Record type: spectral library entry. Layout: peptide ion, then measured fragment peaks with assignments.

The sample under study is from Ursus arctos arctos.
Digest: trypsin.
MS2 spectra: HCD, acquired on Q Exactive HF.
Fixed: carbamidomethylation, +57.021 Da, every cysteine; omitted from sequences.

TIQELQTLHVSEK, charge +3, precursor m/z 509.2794
110.07/0.13 "H immonium"
129.10/0.09 "y1-H2O"
130.09/0.08 "y1-NH3"
131.12/0.03
142.12/0.05
143.12/0.04
147.11/0.12 "y1"
169.13/0.02
173.13/0.06
187.14/1.00 "a2"
195.08/0.03
197.13/0.02 "b2-H2O"
212.10/0.04 "int QT-H2O"
213.09/0.04
215.14/0.13 "b2"
225.12/0.02
230.11/0.06 "int QT"
237.14/0.04 "int HV"
240.10/0.05 "int QE-H2O"
241.08/0.03
242.15/0.05 "int IQ"
251.15/0.02 "int LH"
258.11/0.08 "int QE"
258.15/0.03 "y2-H2O"
276.16/0.02 "y2"
300.16/0.02 "y5^2"
319.16/0.02
338.18/0.02
343.20/0.02 "b3"
352.20/0.04 "int TLH"
353.18/0.03 "int IQE-H2O"
354.17/0.04
363.19/0.15 "y3"
371.19/0.05 "int IQE"
400.21/0.05
409.21/0.06
416.72/0.03
431.90/0.02
451.27/0.02 "int TLHV"
462.26/0.14 "y4"
462.75/0.07 "y8-NH3^2"
466.23/0.03
481.25/0.02
500.77/0.02
527.80/0.02 "y9^2"
565.27/0.04
579.32/0.04
583.30/0.03
599.32/0.15 "y5"
638.34/0.02
638.83/0.03
647.35/0.11 "y11-H2O^2"
647.84/0.13 "y11-NH3^2"
680.36/0.07
695.38/0.03 "b6-H2O"
712.40/0.07 "y6"
813.45/0.16 "y7"
817.42/0.04
832.44/0.02
833.42/0.04
923.50/0.02 "y8-H2O"
924.48/0.06 "y8-NH3"
941.51/0.06 "y8"
1054.59/0.07 "y9"
Match probability: 0.99

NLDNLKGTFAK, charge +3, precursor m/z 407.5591
86.10/0.23 "L/I immonium"
87.06/0.07 "a1"
88.04/0.04 "D immonium"
98.02/0.01
101.11/0.02 "K immonium"
102.06/0.01
110.02/0.01
113.11/0.02
120.08/0.29 "F immonium"
129.10/0.42 "y1-H2O"
130.09/0.35 "y1-NH3"
136.08/0.01
141.10/0.07
147.11/1.00 "y1"
155.12/0.03
166.09/0.04
183.11/0.06 "y3^2"
185.06/0.01
187.14/0.01
199.18/0.01
200.14/0.12 "a2"
201.12/0.01 "y2-NH3"
210.36/0.02
218.15/0.05 "y2"
228.13/0.01 "b2"
229.12/0.01 "int LD"
230.08/0.06 "int DN"
233.16/0.67
242.19/0.05 "int LK"
260.20/0.30
261.16/0.19
288.13/0.03 "int GTF-H2O"
288.20/0.01
306.14/0.02 "int GTF"
309.11/0.06
326.19/0.02 "y6^2"
343.16/0.02 "b3"
353.15/0.01
365.22/0.05 "y3"
366.87/0.02
372.23/0.02
372.87/0.05
377.18/0.01 "int GTFA"
382.74/0.02 "y7^2"
395.16/0.01
396.21/0.02
423.15/0.02
431.24/0.01 "y8-NH3^2"
439.76/0.04 "y8^2"
458.30/0.01
488.26/0.01 "y9-H2O^2"
488.76/0.02 "y9-NH3^2"
497.27/0.09 "y9^2"
505.28/0.04 "y5-H2O"
523.29/0.14 "y5"
633.37/0.01 "y6-H2O"
651.38/0.07 "y6"
764.46/0.02 "y7"
Match probability: 0.99

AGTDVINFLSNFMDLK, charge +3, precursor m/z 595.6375
129.07/0.08 "b2"
129.10/0.16 "y1-H2O"
130.09/0.08 "y1-NH3"
147.11/0.20 "y1"
184.11/0.05
185.17/0.04
187.11/0.05 "int DV-CO"
201.12/0.06 "int LS"
202.08/0.24 "int SN"
215.10/0.04 "int DV"
217.08/0.05 "int TD"
217.10/0.04
228.13/0.14 "int IN"
230.11/0.05 "b3"
233.17/0.06
234.12/0.20 "int NF-CO"
242.19/0.06 "y2-H2O"
251.12/0.05
256.09/0.08 "int GTD-H2O"
260.20/0.41 "y2"
262.12/0.13 "int NF"
274.10/0.06 "int GTD"
302.22/0.08
316.15/0.05 "int TDV"
327.13/0.11 "b4-H2O"
330.18/0.05
345.14/0.14 "b4"
349.15/0.19 "int SNF"
373.17/0.05 "int GTDV"
375.23/0.27 "y3"
387.17/0.09
394.14/0.21 "int FMD"
398.20/0.10
399.19/0.05
416.21/0.11 "a5"
426.20/0.19 "b5-H2O"
444.21/0.18 "b5"
506.27/0.23 "y4"
508.18/0.07
539.28/0.09 "b6-H2O"
541.23/0.05
557.30/0.06 "b6"
578.20/0.06
626.32/0.04
636.30/0.07 "y5-NH3"
653.33/0.33 "y5"
654.32/0.24
671.34/0.09 "b7"
687.31/0.04
688.30/0.05
708.30/0.06
750.35/0.06 "y6-NH3"
767.38/0.21 "y6"
783.37/0.07
800.40/0.15 "b8-H2O"
801.39/0.11 "b8-NH3"
818.40/0.11 "b8"
819.39/0.07
836.41/0.06 "y7-H2O"
837.39/0.11 "y7-NH3"
854.41/1.00 "y7"
967.50/0.19 "y8"
1114.56/0.06 "y9"
1228.61/0.04 "y10"
Match probability: 0.99

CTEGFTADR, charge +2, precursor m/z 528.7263
74.06/0.07 "T immonium"
84.05/0.08 "E-H2O immonium"
84.08/0.15
86.10/0.10
100.08/0.06
102.06/0.14 "E immonium"
110.07/0.44
116.02/0.06
120.08/0.17 "F immonium"
125.07/0.12
129.10/0.26
133.04/0.50 "a1"
136.08/0.08
143.08/0.14
147.11/0.05
153.07/0.18
158.09/0.06 "y1-NH3"
159.08/0.04 "int EG-CO"
161.04/0.10
171.08/0.34
172.04/0.07
175.12/0.63 "y1"
187.07/0.07 "int EG"
189.07/0.39
199.05/0.07
203.10/0.06 "int TE-CO"
216.08/0.13
217.06/0.09
227.05/0.07
230.11/0.05
231.10/0.05 "int TE"
234.09/0.59 "a2"
240.14/0.07
244.08/0.25 "b2-H2O"
245.06/0.04
258.15/0.06
262.09/0.27 "b2"
273.12/0.09 "y2-NH3"
288.12/0.11 "int TEG"
290.15/0.08 "y2"
301.13/0.04
306.15/0.04 "int GFT"
311.11/0.10
329.13/0.07
344.16/0.05 "y3-NH3"
361.18/0.17 "y3"
365.20/0.06
373.12/0.15 "b3-H2O"
391.13/0.05 "b3"
400.17/0.04
416.22/0.07
417.18/0.04
445.21/0.06 "y4-NH3"
462.23/0.45 "y4"
501.30/0.06
511.29/0.25
519.72/0.05 "precursor-H2O^2"
609.30/0.23 "y5"
643.38/0.07
666.32/1.00 "y6"
777.36/0.21 "y7-H2O"
795.37/0.85 "y7"
878.40/0.04 "y8-H2O"
896.41/0.23 "y8"
Match probability: 0.99

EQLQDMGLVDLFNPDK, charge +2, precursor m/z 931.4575
129.07/0.37
129.10/0.35 "y1-H2O"
130.09/0.10 "y1-NH3"
131.12/0.10
136.08/0.09
147.08/0.18
147.11/0.21 "y1"
171.11/0.10 "int GL"
175.12/0.11
185.17/0.13
197.13/0.08
212.10/0.17 "int NP"
213.09/0.11 "int PD"
223.07/0.10
240.10/0.85 "b2-H2O"
241.08/0.16 "b2-NH3"
242.15/0.34 "int QL"
244.09/0.24 "int QD"
258.11/0.82 "b2"
262.14/0.14 "y2"
308.16/0.08
325.19/0.21
340.15/0.15
341.19/0.13 "y3-H2O"
353.18/0.53 "b3-H2O"
357.18/0.42 "int LQD"
359.19/1.00 "y3"
370.21/0.13 "int QLQ"
371.19/0.15 "b3"
373.21/0.09
415.13/0.10
417.18/0.08 "int DMGL"
455.23/0.09 "y4-H2O"
456.21/0.23 "y4-NH3"
473.24/0.60 "y4"
481.24/0.12 "b4-H2O"
516.25/0.08
528.21/0.10
579.24/0.16
596.27/0.41 "b5-H2O"
620.31/0.37 "y5"
627.28/0.08
727.31/0.09 "b6-H2O"
733.39/0.43 "y6"
744.36/0.08
751.42/0.08
759.44/0.08
784.33/0.14 "b7-H2O"
848.42/0.60 "y7"
889.47/0.26
890.46/0.13
891.44/0.21
913.46/0.18
947.49/0.53 "y8"
1002.55/0.16
1036.55/0.11
1060.58/0.22 "y9"
1117.59/0.94 "y10"
1248.63/0.50 "y11"
1263.68/0.15
1363.66/0.72 "y12"
1474.70/0.26 "y13-NH3"
1491.73/0.21 "y13"
1604.81/0.19 "y14"
Match probability: 0.99